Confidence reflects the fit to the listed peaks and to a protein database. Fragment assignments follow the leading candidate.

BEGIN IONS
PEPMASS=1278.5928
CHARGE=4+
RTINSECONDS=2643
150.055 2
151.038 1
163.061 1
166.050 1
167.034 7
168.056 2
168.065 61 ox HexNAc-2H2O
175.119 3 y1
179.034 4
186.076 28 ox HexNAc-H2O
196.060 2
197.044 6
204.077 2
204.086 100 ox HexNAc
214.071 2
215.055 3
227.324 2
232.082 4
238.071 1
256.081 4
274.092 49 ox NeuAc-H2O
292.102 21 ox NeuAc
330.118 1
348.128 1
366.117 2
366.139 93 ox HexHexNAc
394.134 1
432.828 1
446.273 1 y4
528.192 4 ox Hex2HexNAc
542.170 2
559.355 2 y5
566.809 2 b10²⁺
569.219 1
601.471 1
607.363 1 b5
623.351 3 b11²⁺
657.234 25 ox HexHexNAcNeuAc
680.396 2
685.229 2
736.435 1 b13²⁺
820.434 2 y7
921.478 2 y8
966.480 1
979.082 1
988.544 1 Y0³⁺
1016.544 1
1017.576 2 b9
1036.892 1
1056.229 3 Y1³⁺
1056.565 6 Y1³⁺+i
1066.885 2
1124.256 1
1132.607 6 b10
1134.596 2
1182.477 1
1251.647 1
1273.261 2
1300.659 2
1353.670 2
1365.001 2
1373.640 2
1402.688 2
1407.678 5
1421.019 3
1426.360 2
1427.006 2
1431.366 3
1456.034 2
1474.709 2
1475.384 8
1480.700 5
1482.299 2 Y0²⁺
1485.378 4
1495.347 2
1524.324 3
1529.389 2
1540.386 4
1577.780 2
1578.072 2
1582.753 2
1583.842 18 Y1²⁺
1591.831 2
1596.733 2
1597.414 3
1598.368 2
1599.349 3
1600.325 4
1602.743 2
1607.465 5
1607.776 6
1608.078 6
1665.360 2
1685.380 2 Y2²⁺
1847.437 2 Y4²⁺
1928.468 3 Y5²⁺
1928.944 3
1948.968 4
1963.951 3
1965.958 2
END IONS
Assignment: LSLHRPALEDLLLGSEANLTC[Carbamidomethyl]TLTGLR carrying about 2148 Da of N-glycan of unsettled composition (fairly confident)

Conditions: The sample: material: plasma. Digestion enzyme: trypsin. Fragmentation type: HCD.